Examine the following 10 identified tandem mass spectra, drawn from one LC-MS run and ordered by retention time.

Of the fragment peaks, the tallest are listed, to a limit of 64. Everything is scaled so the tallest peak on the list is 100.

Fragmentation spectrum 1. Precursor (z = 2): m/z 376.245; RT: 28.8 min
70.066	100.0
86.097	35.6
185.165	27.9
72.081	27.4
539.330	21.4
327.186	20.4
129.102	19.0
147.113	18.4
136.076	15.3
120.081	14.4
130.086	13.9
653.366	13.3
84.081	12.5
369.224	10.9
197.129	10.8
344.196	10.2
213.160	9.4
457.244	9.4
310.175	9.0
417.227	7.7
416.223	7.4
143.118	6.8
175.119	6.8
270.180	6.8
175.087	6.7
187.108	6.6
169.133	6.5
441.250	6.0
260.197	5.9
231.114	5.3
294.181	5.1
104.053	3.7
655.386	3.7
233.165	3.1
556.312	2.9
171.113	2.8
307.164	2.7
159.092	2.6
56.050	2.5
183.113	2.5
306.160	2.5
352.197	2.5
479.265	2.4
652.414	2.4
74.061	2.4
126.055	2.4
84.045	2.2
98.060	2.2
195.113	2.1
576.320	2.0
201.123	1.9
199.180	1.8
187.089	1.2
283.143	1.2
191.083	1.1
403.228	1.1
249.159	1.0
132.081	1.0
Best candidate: VLGLPPR (very likely)
Matched intensity: 49% | Organism: Psylliodes chrysocephalus
Labelled peaks: 70.066 [P immonium] | 72.081 [V immonium] | 86.097 [L/I immonium] | 143.118 [int LG-CO] | 171.113 [int LG] | 175.119 [y1] | 185.165 [a2] | 195.113 [int PP] | 213.160 [b2] | 270.180 [b3] | 352.197 [y3-NH3] | 369.224 [y3] | 539.330 [y5] | 652.414 [y6]

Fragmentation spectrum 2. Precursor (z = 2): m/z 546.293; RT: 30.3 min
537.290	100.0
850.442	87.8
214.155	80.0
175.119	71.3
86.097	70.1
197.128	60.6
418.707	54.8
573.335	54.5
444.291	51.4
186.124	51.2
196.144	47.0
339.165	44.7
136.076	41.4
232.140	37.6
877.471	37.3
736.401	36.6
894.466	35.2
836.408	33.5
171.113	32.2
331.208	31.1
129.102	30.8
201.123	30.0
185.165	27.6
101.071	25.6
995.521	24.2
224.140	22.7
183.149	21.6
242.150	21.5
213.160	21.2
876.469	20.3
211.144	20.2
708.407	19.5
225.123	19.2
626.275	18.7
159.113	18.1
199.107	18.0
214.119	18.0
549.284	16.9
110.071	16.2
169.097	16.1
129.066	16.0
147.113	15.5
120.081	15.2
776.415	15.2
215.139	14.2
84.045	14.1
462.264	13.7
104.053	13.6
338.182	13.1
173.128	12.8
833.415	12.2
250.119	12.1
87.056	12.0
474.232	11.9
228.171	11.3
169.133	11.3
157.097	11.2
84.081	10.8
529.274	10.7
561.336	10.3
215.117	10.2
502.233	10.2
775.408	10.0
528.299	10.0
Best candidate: QINYEIVGR (very likely)
Matched intensity: 54% | Organism: Psylliodes chrysocephalus
Labelled peaks: 84.045 [E-H2O immonium] | 86.097 [L/I immonium] | 87.056 [N immonium] | 101.071 [a1] | 129.102 [int VG-CO] | 136.076 [Y immonium] | 157.097 [int VG] | 175.119 [y1] | 185.165 [int IV-CO] | 213.160 [int IV] | 214.155 [a2] | 215.117 [y2-NH3] | 224.140 [b2-H2O] | 225.123 [b2-NH3] | 232.140 [y2] | 242.150 [b2] | 331.208 [y3] | 338.182 [b3-H2O] | 339.165 [b3-NH3] | 444.291 [y4] | 502.233 [b4-NH3] | 537.290 [prec-H2O++] | 573.335 [y5] | 736.401 [y6] | 833.415 [y7-NH3] | 850.442 [y7]

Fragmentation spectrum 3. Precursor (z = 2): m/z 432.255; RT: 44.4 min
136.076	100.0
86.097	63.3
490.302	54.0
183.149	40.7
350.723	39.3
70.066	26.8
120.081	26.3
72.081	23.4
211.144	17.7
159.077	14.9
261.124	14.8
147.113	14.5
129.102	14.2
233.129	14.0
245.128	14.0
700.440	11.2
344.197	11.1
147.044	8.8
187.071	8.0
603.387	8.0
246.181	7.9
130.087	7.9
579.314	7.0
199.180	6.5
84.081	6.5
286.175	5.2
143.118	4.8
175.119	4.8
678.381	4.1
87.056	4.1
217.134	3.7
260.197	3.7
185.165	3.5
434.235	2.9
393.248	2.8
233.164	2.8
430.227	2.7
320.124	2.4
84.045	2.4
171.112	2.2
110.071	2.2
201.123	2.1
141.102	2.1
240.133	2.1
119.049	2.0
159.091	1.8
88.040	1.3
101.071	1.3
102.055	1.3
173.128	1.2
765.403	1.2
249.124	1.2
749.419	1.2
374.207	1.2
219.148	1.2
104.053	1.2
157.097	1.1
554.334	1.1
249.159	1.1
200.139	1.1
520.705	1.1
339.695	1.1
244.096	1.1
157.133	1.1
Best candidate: YPIPFVK (near certain)
Matched intensity: 81% | Organism: Psylliodes chrysocephalus
Labelled peaks: 70.066 [P immonium] | 72.081 [V immonium] | 84.081 [K-NH3 immonium] | 86.097 [L/I immonium] | 120.081 [F immonium] | 129.102 [y1-H2O] | 130.087 [y1-NH3] | 136.076 [Y immonium] | 147.113 [y1] | 183.149 [int PI-CO] | 211.144 [int PI] | 217.134 [int PF-CO] | 233.129 [a2] | 245.128 [int PF] | 246.181 [y2] | 261.124 [b2] | 344.197 [int PFV] | 350.723 [y6++] | 374.207 [b3] | 393.248 [y3] | 490.302 [y4] | 554.334 [int PIPFV] | 603.387 [y5] | 700.440 [y6]

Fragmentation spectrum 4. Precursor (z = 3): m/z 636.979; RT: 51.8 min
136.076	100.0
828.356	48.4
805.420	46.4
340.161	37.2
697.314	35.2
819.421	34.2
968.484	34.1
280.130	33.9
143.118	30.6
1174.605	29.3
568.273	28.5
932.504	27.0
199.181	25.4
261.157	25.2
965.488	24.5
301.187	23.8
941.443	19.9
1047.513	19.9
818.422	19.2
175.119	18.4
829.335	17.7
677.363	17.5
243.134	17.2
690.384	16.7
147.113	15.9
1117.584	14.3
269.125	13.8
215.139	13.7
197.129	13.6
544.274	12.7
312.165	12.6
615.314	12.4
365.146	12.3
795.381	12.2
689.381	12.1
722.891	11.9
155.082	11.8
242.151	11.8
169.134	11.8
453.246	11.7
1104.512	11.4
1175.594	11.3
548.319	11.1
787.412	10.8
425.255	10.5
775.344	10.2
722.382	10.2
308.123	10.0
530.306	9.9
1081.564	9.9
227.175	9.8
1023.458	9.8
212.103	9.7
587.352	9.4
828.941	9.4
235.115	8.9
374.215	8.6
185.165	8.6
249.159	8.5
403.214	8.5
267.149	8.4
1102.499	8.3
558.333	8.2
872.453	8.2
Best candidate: HPLSIEQYLMEGSYNK (near certain)
Matched intensity: 42% | Organism: Psylliodes chrysocephalus
Labelled peaks: 136.076 [Y immonium] | 147.113 [y1] | 215.139 [int IE-CO] | 243.134 [int IE] | 261.157 [y2] | 308.123 [int GSY] | 365.146 [int SYN] | 403.214 [b7++] | 530.306 [b5-H2O] | 548.319 [b5] | 568.273 [y5] | 677.363 [b6] | 697.314 [y6] | 787.412 [b7-H2O] | 805.420 [b7] | 828.356 [y7] | 941.443 [y8] | 968.484 [b8] | 1081.564 [b9] | 1104.512 [y9]

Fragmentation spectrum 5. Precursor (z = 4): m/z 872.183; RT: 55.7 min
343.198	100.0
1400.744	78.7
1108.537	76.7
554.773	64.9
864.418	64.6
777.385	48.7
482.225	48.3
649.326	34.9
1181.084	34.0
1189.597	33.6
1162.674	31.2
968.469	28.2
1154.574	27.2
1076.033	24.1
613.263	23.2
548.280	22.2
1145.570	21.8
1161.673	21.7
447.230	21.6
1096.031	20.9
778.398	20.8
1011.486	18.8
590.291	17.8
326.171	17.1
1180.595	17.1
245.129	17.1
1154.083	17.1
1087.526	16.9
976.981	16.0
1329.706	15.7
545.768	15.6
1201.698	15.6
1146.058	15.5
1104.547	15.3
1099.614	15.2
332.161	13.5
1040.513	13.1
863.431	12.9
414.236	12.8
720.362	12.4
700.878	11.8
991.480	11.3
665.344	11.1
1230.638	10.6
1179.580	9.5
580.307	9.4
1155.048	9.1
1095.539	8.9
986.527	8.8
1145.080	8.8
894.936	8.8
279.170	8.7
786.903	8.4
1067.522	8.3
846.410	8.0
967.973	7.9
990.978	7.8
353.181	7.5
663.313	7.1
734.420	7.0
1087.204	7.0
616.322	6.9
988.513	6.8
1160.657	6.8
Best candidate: QVPTESHLIFTAETHNFPTGVAPFSGATTGTGGR (very likely)
Matched intensity: 53% | Organism: Psylliodes chrysocephalus
Labelled peaks: 245.129 [int FP] | 332.161 [int PFS] | 447.230 [y5] | 545.768 [y12-H2O++] | 548.280 [y6] | 554.773 [y12++] | 590.291 [y13++] | 649.326 [y7] | 720.362 [y8] | 777.385 [y9] | 864.418 [y10] | 894.936 [b16-NH3++] | 967.973 [b17-H2O++] | 968.469 [b17-NH3++] | 976.981 [b17++] | 988.513 [b9-NH3] | 1011.486 [y11] | 1067.522 [b19-NH3++] | 1076.033 [b19++] | 1095.539 [b20-H2O++] | 1096.031 [b20-NH3++] | 1104.547 [b20++] | 1108.537 [y12] | 1145.080 [b21-H2O++] | 1145.570 [b21-NH3++] | 1154.083 [b21++] | 1179.580 [y13] | 1180.595 [b22-H2O++] | 1181.084 [b22-NH3++] | 1189.597 [b22++]

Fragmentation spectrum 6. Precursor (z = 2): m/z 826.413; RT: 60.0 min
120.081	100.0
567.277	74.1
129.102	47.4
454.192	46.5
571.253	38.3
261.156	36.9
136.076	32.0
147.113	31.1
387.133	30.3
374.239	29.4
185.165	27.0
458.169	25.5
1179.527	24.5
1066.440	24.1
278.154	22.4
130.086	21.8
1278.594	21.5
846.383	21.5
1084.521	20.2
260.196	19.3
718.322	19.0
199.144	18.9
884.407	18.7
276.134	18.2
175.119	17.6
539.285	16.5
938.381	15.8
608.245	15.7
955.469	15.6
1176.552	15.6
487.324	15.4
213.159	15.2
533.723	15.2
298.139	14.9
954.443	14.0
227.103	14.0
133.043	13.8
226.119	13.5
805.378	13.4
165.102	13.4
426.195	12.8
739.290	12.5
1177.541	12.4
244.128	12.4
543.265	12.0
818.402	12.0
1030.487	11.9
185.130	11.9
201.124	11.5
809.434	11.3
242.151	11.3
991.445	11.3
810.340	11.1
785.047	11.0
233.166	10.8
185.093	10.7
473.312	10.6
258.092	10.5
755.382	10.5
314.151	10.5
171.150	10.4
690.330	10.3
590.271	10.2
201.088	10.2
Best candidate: (pyro)-QPFHDMAQQLVLNK (very likely)
Matched intensity: 34%
Labelled peaks: 120.081 [F immonium] | 129.102 [y1-H2O] | 130.086 [y1-NH3] | 147.113 [y1] | 244.128 [y2-NH3] | 261.156 [y2] | 374.239 [y3] | 473.312 [y4] | 533.723 [b9++] | 590.271 [b10++] | 608.245 [b5] | 739.290 [b6] | 938.381 [b8] | 1066.440 [b9] | 1179.527 [b10] | 1278.594 [b11]

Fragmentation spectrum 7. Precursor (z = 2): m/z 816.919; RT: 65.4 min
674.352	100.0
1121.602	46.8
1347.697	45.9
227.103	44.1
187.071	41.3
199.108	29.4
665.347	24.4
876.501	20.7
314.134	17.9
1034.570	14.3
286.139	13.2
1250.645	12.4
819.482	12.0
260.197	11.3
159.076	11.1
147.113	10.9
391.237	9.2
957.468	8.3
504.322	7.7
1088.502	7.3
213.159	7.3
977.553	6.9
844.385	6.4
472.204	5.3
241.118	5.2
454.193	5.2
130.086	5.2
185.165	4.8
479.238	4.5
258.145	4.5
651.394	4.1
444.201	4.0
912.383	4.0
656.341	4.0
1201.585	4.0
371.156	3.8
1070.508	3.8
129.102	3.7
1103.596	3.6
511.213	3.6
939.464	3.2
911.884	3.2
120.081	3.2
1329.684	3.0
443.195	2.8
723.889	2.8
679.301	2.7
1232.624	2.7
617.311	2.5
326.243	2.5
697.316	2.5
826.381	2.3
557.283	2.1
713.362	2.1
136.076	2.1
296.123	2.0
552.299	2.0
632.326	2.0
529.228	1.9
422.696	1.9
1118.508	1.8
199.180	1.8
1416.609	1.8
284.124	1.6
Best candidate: DAVPESGTGPAFLMIK (near certain)
Matched intensity: 83% | Organism: Psylliodes chrysocephalus
Labelled peaks: 120.081 [F immonium] | 129.102 [y1-H2O] | 130.086 [y1-NH3] | 147.113 [y1] | 159.076 [a2] | 187.071 [b2] | 199.108 [int PE-CO] | 227.103 [int PE] | 258.145 [a3] | 260.197 [y2] | 286.139 [b3] | 296.123 [int PES-H2O] | 314.134 [int PES] | 371.156 [int PESG] | 391.237 [y3] | 472.204 [int PESGT] | 504.322 [y4] | 529.228 [int PESGTG] | 552.299 [y11-H2O++] | 617.311 [y12-NH3++] | 651.394 [y5] | 665.347 [y13-H2O++] | 674.352 [y13++] | 723.889 [y14++] | 819.482 [y7] | 876.501 [y8] | 977.553 [y9] | 1034.570 [y10] | 1103.596 [y11-H2O] | 1121.602 [y11] | 1232.624 [y12-H2O] | 1250.645 [y12] | 1329.684 [y13-H2O] | 1347.697 [y13]

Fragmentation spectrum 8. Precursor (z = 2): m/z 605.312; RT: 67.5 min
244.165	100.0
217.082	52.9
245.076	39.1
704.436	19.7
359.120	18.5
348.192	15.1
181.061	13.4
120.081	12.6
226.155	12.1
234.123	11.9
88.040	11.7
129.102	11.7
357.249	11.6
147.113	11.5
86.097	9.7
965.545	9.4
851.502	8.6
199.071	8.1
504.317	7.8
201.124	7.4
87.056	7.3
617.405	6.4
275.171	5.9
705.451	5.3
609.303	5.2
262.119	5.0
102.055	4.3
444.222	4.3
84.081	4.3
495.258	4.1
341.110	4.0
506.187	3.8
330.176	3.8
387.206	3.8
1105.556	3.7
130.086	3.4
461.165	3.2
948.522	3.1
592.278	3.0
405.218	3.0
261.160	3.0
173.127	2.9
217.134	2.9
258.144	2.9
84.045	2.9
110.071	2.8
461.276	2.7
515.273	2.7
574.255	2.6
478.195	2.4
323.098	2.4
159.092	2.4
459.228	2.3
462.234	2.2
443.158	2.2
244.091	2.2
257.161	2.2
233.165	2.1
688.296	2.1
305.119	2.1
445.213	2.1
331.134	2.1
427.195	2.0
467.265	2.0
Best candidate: DENFSLFIPK (near certain)
Matched intensity: 82%
Labelled peaks: 84.045 [E-H2O immonium] | 84.081 [K-NH3 immonium] | 86.097 [L/I immonium] | 87.056 [N immonium] | 88.040 [a1] | 102.055 [E immonium] | 120.081 [F immonium] | 129.102 [y1-H2O] | 130.086 [y1-NH3] | 147.113 [y1] | 173.127 [int SL-CO] | 201.124 [int SL] | 217.082 [a2] | 226.155 [y2-H2O] | 233.165 [int LF-CO] | 234.123 [int NF-CO] | 244.091 [int EN] | 244.165 [y2] | 245.076 [b2] | 261.160 [int LF] | 262.119 [int NF] | 341.110 [b3-H2O] | 348.192 [int FSL] | 357.249 [y3] | 359.120 [b3] | 461.276 [int SLFI] | 462.234 [int NFSL] | 478.195 [a4] | 495.258 [int FSLF] | 504.317 [y4] | 506.187 [b4] | 617.405 [y5] | 688.296 [b6-H2O] | 704.436 [y6] | 851.502 [y7] | 948.522 [y8-NH3] | 965.545 [y8]

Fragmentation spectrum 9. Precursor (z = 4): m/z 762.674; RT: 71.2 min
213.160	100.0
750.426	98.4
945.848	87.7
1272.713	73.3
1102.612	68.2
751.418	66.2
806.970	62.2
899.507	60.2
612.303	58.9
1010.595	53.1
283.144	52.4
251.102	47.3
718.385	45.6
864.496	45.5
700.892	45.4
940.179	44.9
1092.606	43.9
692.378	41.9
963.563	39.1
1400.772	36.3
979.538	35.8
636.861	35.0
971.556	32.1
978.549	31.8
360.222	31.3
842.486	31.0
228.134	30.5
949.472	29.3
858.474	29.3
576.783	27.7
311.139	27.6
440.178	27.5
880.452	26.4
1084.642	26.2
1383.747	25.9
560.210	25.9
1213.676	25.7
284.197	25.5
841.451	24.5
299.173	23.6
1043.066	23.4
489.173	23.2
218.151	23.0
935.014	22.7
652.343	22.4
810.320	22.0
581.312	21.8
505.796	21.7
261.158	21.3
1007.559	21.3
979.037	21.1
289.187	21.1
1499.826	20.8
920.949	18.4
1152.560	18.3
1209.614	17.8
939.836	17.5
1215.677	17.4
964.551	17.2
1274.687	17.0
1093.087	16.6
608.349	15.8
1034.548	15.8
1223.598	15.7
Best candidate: LVAAATHSLVESANALVQGLGSEDKLIAAAK (near certain)
Matched intensity: 60% | Organism: Psylliodes chrysocephalus
Labelled peaks: 213.160 [b2] | 218.151 [y2] | 228.134 [int VQ] | 284.197 [b3] | 289.187 [y3] | 299.173 [int NAL] | 360.222 [y4] | 581.312 [b12-H2O++] | 608.349 [y12++] | 636.861 [y13++] | 692.378 [y14-NH3++] | 700.892 [y14++] | 718.385 [b15++] | 750.426 [y15++] | 751.418 [b8] | 806.970 [y16++] | 842.486 [y17++] | 864.496 [b9] | 899.507 [y18++] | 935.014 [y19++] | 945.848 [y29+++] | 963.563 [b10] | 978.549 [y20++] | 1034.548 [y21-NH3++] | 1043.066 [y21++] | 1092.606 [b11] | 1102.612 [y11] | 1215.677 [y12] | 1272.713 [y13] | 1383.747 [y14-NH3] | 1400.772 [y14] | 1499.826 [y15]

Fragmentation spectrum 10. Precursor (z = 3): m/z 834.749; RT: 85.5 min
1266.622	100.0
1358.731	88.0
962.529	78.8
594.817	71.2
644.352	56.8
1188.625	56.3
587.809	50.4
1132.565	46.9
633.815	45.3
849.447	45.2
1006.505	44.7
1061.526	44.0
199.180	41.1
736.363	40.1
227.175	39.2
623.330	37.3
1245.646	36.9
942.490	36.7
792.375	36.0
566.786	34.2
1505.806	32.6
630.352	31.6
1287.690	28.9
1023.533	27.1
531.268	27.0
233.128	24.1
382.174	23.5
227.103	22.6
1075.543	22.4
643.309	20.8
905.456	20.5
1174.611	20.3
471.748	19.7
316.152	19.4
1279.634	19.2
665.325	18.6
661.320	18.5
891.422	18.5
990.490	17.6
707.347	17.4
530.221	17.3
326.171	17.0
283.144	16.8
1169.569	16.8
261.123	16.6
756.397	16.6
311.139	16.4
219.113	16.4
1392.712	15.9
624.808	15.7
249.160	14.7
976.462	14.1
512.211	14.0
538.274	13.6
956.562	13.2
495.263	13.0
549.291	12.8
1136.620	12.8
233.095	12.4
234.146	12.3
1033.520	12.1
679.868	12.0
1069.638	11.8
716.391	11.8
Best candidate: EMTSVLISDLFPYTINESDISK (very likely)
Matched intensity: 24% | Organism: Psylliodes chrysocephalus
Labelled peaks: 233.095 [a2] | 234.146 [y2] | 316.152 [int ISD] | 530.221 [b5-H2O] | 549.291 [y5] | 624.808 [y11-H2O++] | 633.815 [y11++] | 643.309 [b6-H2O] | 661.320 [b6] | 707.347 [y12++] | 756.397 [b7-H2O] | 792.375 [y7] | 905.456 [y8] | 976.462 [b9] | 1006.505 [y9] | 1169.569 [y10] | 1266.622 [y11]

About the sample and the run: Sample organism: Psylliodes chrysocephalus. Sample details: material: whole body, adult females (pool of 4). Proteins were cut into peptides with trypsin. Which instrument and fragmentation? Q Exactive and HCD.